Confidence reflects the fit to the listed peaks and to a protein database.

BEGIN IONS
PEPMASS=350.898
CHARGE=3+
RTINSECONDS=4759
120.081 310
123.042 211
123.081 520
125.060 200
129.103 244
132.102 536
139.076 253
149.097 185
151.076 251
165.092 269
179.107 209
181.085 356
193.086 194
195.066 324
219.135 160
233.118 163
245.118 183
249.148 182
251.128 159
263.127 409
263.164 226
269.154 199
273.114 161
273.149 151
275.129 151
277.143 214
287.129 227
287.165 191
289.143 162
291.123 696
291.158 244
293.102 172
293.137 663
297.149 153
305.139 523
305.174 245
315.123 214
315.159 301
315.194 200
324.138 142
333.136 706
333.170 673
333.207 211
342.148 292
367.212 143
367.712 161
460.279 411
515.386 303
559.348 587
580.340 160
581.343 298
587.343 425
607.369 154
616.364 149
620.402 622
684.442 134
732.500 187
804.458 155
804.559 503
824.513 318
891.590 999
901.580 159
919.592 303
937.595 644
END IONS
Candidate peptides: {"LPRPRIVSL": "90%"}
Monoisotopic mass: 1049.6709 Da
Cleavages seen: 5 of 8
Taxon: Homo sapiens
Neutral mass: 1049.672 Da
Order not shown by the fragments: P2-R3, P4-R5, I6-V7
Marked peaks:
ion	m/z
y1	132.102
y2	219.135
y6	684.442
y8	937.595
b5	620.402
b8	919.592
b8-H2O	901.580
a8	891.590

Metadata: The biological material was derived from Homo sapiens. Conditions of this sample: material: lung tumor tissue; clinical group: non-small cell lung carcinoma; extract: MHC class I immunoprecipitation (W6/32), eluted peptides. No protease was used to prepare these peptides. Instrument used: orbitrap.